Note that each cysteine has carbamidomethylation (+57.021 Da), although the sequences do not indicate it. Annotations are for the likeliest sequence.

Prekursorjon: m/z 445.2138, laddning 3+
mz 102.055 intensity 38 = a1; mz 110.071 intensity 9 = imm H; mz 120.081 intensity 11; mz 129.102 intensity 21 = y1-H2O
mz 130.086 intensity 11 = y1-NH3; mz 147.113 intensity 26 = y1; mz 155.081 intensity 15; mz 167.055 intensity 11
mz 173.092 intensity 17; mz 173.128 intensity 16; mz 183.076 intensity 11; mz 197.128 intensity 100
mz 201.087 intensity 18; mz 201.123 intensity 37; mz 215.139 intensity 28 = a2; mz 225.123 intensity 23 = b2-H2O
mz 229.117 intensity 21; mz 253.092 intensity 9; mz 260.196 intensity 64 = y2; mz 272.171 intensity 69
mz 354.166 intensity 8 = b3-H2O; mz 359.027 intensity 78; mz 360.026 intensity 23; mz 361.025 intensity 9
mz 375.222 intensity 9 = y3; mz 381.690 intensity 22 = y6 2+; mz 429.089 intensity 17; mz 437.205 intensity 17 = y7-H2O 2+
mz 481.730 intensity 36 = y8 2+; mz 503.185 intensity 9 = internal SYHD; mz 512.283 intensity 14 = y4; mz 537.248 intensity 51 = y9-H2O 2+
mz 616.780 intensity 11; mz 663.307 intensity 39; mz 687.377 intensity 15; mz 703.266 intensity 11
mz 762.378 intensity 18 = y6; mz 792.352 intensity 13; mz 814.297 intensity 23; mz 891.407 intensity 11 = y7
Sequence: ELEAESYHDIK (confidence 99%)
Mods: none; Formula: C58H88N14O22; Precursor error: -0.1 ppm; Taxon: Rattus norvegicus; Measured neutral mass: 1332.620 Da; Order not fixed by the main ion series: E1-E3, S6-Y7

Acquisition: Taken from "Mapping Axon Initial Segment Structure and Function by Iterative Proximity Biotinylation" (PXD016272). This one is from Rattus norvegicus. Sample details: strain: Sprague-Dawley; material: primary hippocampal neurons; extract: streptavidin pull-down of biotinylated proteins. Proteins were subjected to digestion with trypsin. Method used for fragmentation: HCD.